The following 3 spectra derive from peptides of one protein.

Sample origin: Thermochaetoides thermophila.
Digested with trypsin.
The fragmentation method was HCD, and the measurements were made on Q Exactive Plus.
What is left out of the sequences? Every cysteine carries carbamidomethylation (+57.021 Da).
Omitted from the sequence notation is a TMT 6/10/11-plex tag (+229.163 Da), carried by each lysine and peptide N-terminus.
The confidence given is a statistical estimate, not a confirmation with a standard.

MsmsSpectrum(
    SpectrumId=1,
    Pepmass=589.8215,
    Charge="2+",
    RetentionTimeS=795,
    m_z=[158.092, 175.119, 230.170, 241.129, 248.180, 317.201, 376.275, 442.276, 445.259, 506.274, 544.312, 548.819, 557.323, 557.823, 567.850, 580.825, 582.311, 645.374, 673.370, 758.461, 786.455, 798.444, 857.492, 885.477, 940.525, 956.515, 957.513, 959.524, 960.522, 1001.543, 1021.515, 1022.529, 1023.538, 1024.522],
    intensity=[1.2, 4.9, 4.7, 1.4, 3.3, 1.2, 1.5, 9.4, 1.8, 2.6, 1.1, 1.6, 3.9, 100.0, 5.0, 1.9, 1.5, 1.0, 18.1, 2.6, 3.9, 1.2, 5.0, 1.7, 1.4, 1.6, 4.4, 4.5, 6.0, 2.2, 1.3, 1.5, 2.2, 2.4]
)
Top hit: SQIDIAM(ox)R
ID confidence: 99%
Peak identities: precursor-64^2 (557.823), b4 (673.370), y4-64 (442.276), b6 (857.492), y1 (175.119), tag ion (230.170), b5 (786.455), a5 (758.461), y4 (506.274), b2 (445.259), b7-64 (940.525), y1-17 (158.092), y7-64 (798.444), b1 (317.201), a4 (645.374)

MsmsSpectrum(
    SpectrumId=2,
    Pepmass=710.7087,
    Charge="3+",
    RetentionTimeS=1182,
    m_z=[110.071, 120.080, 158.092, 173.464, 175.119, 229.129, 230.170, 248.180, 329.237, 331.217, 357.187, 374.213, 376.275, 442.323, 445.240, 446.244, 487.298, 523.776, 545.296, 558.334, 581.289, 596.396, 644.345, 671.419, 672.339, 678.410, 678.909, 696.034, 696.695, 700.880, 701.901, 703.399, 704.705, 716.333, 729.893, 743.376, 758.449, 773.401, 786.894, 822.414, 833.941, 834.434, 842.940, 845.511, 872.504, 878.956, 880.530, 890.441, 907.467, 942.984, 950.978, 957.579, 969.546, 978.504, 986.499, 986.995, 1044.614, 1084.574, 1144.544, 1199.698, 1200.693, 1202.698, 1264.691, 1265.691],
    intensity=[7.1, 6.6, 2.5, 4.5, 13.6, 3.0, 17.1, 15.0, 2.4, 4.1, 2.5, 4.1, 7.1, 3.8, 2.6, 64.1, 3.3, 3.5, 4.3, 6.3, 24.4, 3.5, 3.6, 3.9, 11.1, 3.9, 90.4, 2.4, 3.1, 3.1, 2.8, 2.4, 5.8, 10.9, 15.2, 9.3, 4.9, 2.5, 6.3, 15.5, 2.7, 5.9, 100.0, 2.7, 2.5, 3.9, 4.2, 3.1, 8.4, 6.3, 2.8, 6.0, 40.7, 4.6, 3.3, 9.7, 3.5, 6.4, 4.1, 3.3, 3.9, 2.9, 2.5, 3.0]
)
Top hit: TDPEAFRDPNSLAIGAAR
ID confidence: 99%
Peak identities: y16^2 (842.940), b2 (446.244), y10 (969.546), b8^2 (581.289), tag ion (230.170), b13^2 (822.414), y14^2 (729.893), y1 (175.119), b4 (672.339), int PEAFRD (716.333), b5 (743.376), b15^2 (907.467), immonium F (120.080), y11 (1084.574), b16^2 (942.984), y6 (558.334), b12^2 (786.894), y16-17^2 (834.434), precursor-18^3 (704.705), y8 (758.449), b17^2 (978.504), y4 (374.213), b1 (331.217), b8-17 (1144.544), y7 (671.419), b14^2 (878.956), a4 (644.345), b7^2 (523.776), y5 (487.298), b6 (890.441), y2-17 (229.129), y16-18^2 (833.941), y1-17 (158.092), y4-17 (357.187)

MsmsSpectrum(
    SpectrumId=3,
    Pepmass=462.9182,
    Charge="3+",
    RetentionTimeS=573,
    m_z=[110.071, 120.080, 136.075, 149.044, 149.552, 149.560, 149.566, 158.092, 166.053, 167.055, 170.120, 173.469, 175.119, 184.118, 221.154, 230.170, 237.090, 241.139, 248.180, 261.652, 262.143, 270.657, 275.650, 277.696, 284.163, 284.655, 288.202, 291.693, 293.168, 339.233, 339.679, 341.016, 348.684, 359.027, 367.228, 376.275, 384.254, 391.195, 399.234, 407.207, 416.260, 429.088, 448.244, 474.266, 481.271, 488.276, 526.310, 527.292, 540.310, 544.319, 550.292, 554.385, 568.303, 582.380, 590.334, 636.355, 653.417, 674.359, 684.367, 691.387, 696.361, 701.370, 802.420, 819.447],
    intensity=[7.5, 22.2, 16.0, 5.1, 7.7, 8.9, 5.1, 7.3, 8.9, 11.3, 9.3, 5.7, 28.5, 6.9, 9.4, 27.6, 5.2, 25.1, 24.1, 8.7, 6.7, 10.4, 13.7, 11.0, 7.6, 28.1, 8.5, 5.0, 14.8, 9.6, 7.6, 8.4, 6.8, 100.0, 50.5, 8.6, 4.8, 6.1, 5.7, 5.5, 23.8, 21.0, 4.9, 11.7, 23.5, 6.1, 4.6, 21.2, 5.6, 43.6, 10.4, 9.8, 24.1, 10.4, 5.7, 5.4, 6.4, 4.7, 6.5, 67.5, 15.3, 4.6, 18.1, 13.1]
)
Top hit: HNSQFQQLR
ID confidence: 99%
Peak identities: y5 (691.387), b1 (367.228), y4 (544.319), y1 (175.119), b3^2 (284.655), tag ion (230.170), b2^2 (241.139), b3 (568.303), y3 (416.260), b2 (481.271), immonium F (120.080), y4-17 (527.292), y6-17 (802.420), b4 (696.361), b3-18^2 (275.650), y6 (819.447), b3-18 (550.292), a1 (339.233), y2 (288.202), b4-18^2 (339.679), immonium H (110.071), y1-17 (158.092), b1^2 (184.118), b4^2 (348.684), y3-17 (399.234), a3 (540.310), y5-17 (674.359), y4-18 (526.310)

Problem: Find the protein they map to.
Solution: UV excision repair protein RAD23 (CTHT_0025730, G0S673, Chaetomium thermophilum).

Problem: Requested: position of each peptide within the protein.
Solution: TDPEAFRDPNSLAIGAAR (131-148), SQIDIAMR (163-170), HNSQFQQLR (258-266).

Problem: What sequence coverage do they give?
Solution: 9% of the sequence (35 out of 376 residues).